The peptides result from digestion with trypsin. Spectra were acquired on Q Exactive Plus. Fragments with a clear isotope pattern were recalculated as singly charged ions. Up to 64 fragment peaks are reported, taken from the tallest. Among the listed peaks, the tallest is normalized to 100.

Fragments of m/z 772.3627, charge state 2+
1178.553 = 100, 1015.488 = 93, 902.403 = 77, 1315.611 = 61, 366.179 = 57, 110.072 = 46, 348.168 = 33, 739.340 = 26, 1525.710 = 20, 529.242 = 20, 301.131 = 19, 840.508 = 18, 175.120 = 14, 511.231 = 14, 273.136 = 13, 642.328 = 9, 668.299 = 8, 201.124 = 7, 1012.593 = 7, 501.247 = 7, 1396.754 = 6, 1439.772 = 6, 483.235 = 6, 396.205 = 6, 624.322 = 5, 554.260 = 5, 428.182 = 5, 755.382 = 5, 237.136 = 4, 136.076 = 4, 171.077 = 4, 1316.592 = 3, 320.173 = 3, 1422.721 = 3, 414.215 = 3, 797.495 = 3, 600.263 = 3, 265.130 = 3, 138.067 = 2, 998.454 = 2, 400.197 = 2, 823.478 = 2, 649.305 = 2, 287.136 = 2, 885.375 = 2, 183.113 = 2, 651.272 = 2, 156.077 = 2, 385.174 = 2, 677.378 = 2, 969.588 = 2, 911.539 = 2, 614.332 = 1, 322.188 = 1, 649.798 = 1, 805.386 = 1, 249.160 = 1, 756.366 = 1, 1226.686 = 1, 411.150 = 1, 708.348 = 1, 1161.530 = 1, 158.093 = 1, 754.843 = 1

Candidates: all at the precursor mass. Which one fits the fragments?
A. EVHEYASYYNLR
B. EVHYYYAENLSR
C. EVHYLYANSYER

Option C, EVHYLYANSYER. How many b and y ions does each candidate match? 4 for A, 7 for B and 12 for C.

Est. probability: 99%
Fragment matches: [(110.07, "imm. H"), (136.08, "imm. Y"), (158.09, "y1-NH3"), (175.12, "y1"), (201.12, "a2"), (237.14, "internal-VH"), (273.14, "internal-HY-CO"), (287.14, "y2-NH3"), (301.13, "internal-HY"), (348.17, "b3-H2O"), (366.18, "b3"), (400.20, "internal-VHY"), (414.22, "internal-HYL"), (501.25, "a4"), (511.23, "b4-H2O"), (529.24, "b4"), (554.26, "y4"), (614.33, "a5"), (624.32, "b5-H2O"), (642.33, "b5"), (649.31, "y10-H2O^2"), (649.80, "y10-NH3^2"), (651.27, "y5-NH3"), (668.30, "y5"), (739.34, "y6"), (805.39, "b6"), (885.38, "y7-NH3"), (902.40, "y7"), (998.45, "y8-NH3"), (1015.49, "y8"), (1161.53, "y9-NH3"), (1178.55, "y9"), (1315.61, "y10")]